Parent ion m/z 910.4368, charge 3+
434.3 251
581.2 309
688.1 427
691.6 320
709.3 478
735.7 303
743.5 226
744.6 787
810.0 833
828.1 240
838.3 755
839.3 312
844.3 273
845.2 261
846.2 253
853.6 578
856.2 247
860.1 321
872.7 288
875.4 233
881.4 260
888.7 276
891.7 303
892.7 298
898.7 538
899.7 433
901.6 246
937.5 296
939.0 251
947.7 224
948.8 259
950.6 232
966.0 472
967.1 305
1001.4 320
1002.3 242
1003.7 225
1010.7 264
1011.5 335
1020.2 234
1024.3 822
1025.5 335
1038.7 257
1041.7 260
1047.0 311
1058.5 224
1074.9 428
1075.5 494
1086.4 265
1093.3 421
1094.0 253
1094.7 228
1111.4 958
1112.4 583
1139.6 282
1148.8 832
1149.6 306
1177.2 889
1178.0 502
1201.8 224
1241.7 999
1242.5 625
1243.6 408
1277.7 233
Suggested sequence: TLLDDPQKFGQMLMSWEQFGETK - firm
Modified residues: none | Molecular formula: C122H185N29O38S2 | Precursor error: +0.3 ppm | Cleavages seen: 13 of 22 | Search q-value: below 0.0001
Peak annotations: 434.3 -> y4, 581.2 -> y5, 709.3 -> y6, 838.3 -> y7, 1024.3 -> y8, 1111.4 -> y9, 1242.5 -> y10, 1086.4 -> y18++, 1201.8 -> y20++, 1058.5 -> b9, 688.1 -> b12++, 744.6 -> b13++, 810.0 -> b14++, 853.6 -> b15++, 1011.5 -> b17++, 1075.5 -> b18++, 1148.8 -> b19++, 1177.2 -> b20++, 1241.7 -> b21++, 844.3 -> b15-H2O++, 937.5 -> b16-H2O++, 1139.6 -> b19-H2O++, 839.3 -> y7 isotope, 1025.5 -> y8 isotope, 1112.4 -> y9 isotope

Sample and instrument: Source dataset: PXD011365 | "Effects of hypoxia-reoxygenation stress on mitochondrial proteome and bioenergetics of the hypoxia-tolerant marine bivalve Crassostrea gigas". Source organism: Magallana gigas. Proteolysis was carried out with trypsin. Expect fragment mass errors of up to 0.5 m/z.